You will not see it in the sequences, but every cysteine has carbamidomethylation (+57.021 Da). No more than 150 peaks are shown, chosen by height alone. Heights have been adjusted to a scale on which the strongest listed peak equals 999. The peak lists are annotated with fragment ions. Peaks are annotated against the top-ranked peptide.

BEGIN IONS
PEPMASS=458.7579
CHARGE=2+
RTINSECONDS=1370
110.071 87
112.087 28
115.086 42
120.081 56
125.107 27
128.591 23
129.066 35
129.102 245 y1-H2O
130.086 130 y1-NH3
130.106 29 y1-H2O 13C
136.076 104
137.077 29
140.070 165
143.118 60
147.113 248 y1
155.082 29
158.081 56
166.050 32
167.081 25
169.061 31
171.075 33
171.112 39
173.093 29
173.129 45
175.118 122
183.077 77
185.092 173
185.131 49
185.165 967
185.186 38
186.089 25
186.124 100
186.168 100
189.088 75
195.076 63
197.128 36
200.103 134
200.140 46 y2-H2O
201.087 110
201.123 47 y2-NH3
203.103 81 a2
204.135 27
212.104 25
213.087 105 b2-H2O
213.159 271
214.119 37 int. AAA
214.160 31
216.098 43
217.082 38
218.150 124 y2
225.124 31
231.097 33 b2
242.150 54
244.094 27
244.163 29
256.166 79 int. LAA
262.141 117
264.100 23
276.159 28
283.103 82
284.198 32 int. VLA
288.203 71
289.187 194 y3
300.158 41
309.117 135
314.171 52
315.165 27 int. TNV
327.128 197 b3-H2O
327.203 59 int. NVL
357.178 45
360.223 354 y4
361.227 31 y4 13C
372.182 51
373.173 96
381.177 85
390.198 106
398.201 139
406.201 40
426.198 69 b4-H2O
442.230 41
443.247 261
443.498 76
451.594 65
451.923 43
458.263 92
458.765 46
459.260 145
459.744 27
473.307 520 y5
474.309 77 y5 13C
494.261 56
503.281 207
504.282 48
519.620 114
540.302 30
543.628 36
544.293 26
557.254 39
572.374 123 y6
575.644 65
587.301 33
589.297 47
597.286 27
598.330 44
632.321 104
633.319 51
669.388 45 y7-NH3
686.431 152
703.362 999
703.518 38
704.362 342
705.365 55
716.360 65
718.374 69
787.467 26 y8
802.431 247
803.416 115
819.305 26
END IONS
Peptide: ETNVLAAAK, high
Theoretical neutral mass: 915.5025 Da | Precursor error: -1.4 ppm | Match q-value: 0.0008 | Organism: Mus musculus

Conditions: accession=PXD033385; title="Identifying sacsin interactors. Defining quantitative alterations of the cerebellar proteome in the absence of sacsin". Species listed for the study: Homo sapiens and Mus musculus. Sample conditions: strain: C57BL/6; material: cerebellum; genotype: wild type; extract: whole tissue lysate (8 M urea); method: Orbitrap Exploris 480. Protease used: trypsin. Peptides were fragmented with HCD.